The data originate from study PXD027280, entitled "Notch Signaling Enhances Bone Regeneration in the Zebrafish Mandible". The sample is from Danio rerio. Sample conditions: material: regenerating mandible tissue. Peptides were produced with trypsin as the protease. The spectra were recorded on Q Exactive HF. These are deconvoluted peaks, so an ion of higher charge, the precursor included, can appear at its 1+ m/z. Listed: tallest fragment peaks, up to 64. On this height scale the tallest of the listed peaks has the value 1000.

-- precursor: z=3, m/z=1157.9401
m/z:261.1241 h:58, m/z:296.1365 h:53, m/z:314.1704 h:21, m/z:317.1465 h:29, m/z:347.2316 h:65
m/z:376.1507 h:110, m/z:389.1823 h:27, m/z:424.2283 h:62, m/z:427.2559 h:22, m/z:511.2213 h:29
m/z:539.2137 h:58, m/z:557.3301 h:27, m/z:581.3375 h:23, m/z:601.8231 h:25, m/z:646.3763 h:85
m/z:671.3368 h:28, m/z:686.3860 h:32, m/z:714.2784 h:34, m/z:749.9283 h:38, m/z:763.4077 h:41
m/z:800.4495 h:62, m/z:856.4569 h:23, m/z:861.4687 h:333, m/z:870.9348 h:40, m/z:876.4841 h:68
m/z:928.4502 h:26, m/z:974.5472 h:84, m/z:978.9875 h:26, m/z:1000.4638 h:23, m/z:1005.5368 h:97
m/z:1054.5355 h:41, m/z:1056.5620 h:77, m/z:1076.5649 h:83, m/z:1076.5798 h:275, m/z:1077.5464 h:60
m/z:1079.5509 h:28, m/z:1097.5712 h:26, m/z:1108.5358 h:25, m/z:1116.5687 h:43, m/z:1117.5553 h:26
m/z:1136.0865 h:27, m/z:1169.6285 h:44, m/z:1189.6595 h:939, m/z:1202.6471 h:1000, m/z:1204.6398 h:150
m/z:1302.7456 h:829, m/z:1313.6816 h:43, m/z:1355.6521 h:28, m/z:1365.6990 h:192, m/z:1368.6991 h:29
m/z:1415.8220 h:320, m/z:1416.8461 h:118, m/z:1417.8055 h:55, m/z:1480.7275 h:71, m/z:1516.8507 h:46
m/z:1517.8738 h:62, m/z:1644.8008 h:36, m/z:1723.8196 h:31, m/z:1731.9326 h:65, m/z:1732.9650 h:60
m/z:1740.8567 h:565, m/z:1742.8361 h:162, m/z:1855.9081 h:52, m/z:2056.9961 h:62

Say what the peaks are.
347.2316 [y3 +TVK], 646.3763 [y6 +GEI], 861.4687 [y8 +SQ], 974.5472 [y9 +I], 1202.6471 [y11 +PM], 601.8231 [y11++], 1365.6990 [y12 +Y], 1480.7275 [y13 +D], 1740.8567 [y15 +PY], 870.9348 [y15++], 2056.9961 [y18 +TTN], 296.1365 [b3 +TGH], 424.2283 [b4 +K], 763.4077 [b7 +PEL], 876.4841 [b8 +L], 1005.5368 [b9 +E], 1076.5798 [b10 +A], 1189.6595 [b11 +L], 1302.7456 [b12 +L], 1415.8220 [b13 +I], 1516.8507 [b14 +T], 1731.9326 [b16 +TN], 1723.8196 [y15-NH3], 749.9283 [b14-H2O++], 800.4495 [b15-H2O++], 261.1241 [int PY], 314.1704 [int LEA], 317.1465 [int TTN], 376.1507 [int PYD], 427.2559 [int LLEA], 539.2137 [int PYDY]

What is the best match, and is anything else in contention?
TGHKPELLEALLITTNPYDYPMISQGEITVK (secure)

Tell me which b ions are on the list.
b3, b4, b7, b8, b9, b10, b11, b12, b13, b14 and b16.

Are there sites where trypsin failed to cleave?
None.

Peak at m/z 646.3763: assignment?
That peak, m/z 646.3763, is y6: the last 6 residues (GEITVK), charge 1+.

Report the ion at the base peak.
m/z 1202.6471 is due to y11, that is, the last 11 residues (PMISQGEITVK), charge 1+.